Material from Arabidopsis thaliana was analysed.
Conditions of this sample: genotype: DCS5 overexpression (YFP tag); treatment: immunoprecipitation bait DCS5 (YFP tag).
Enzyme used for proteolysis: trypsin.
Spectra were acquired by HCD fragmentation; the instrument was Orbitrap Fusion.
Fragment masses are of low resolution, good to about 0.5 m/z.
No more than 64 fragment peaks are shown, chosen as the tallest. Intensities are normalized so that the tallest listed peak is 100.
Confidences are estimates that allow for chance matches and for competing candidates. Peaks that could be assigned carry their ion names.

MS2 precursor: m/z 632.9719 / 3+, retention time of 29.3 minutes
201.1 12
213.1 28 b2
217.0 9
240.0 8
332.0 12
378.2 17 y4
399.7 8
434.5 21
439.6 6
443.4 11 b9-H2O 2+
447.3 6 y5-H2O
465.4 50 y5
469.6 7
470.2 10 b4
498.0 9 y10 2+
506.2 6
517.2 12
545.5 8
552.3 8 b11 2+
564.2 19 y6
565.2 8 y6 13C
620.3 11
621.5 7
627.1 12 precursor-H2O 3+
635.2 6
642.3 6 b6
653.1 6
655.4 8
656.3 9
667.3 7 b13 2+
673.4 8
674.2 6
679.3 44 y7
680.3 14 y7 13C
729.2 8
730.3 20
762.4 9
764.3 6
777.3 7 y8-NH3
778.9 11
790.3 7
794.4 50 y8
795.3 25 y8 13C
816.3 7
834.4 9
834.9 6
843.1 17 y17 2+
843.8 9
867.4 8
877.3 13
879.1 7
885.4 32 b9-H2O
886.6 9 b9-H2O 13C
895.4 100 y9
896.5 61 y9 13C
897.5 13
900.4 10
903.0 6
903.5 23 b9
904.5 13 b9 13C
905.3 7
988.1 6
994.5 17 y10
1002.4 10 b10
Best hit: VIEKN[+0.9840]GSSSVTDDVSGSSK
Assignment confidence: 95%
Formula: C76H129N21O35
Mass error: -1.1 ppm
Share of listed intensity explained: 65%
Measured neutral mass: 1895.894 Da